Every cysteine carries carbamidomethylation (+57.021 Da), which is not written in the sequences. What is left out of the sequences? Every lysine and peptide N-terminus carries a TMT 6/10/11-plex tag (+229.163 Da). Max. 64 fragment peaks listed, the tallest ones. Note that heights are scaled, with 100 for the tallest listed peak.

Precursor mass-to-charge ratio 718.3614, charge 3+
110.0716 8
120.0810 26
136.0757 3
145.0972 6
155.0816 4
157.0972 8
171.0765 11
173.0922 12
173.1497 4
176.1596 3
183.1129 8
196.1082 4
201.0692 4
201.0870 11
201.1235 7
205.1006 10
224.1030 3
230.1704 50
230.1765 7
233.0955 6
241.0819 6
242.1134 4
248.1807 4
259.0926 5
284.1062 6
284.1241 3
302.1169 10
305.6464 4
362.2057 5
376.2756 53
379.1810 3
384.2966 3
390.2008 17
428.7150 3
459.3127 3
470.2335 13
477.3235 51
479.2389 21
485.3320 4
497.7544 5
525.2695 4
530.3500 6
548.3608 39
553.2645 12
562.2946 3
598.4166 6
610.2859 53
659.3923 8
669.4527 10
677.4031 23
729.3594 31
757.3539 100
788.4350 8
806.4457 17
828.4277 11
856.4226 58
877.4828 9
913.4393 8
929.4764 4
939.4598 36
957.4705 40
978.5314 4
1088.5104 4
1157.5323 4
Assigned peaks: 376.2756 = y1 | 477.3235 = y2 | 548.3608 = y3 | 677.4031 = y4 | 806.4457 = y5 | 877.4828 = y6 | 978.5314 = y7 | 390.2008 = b1 | 553.2645 = b2 | 610.2859 = b3 | 757.3539 = b4 | 856.4226 = b5 | 957.4705 = b6 | 1088.5104 = b7 | 459.3127 = y2-H2O | 530.3500 = y3-H2O | 659.3923 = y4-H2O | 788.4350 = y5-H2O | 939.4598 = b6-H2O | 1157.5323 = b8-H2O | 362.2057 = a1 | 525.2695 = a2 | 729.3594 = a4 | 828.4277 = a5 | 929.4764 = a6 | 145.0972 = int(TA-CO) | 155.0816 = int(TA-H2O) | 173.0922 = int(TA) | 183.1129 = int(VT-H2O) | 201.0870 = int(AE) | 201.1235 = int(VT) | 205.1006 = int(TM-CO) | 233.0955 = int(TM) | 241.0819 = int(EE-H2O) | 259.0926 = int(EE) | 120.0810 = imm(F) | 136.0757 = imm(Y) | 230.1704 = cleaved tag
Best match: CYGFVTMSTAEEATK
Confidence: 0.99
Next best: nothing close
Modified residues: only the fixed ones; Formula: C88[13C]8H151N19[15N]2O30S2; Matched intensity: 82%; Backbone bonds with an ion: 14 of 14; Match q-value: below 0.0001; Protein: Scaffold attachment factor B1 (SAFB, Q15424); Residues: 448-462; Species: Homo sapiens; Neutral mass: 2152.062 Da

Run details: The sample under study is from Homo sapiens. Sample details: run type: fraction series; material: cells; fraction: 4. Peptides were produced with trypsin as the protease. The peptide ions were fragmented by HCD; the mass spectrometer was Q Exactive HF.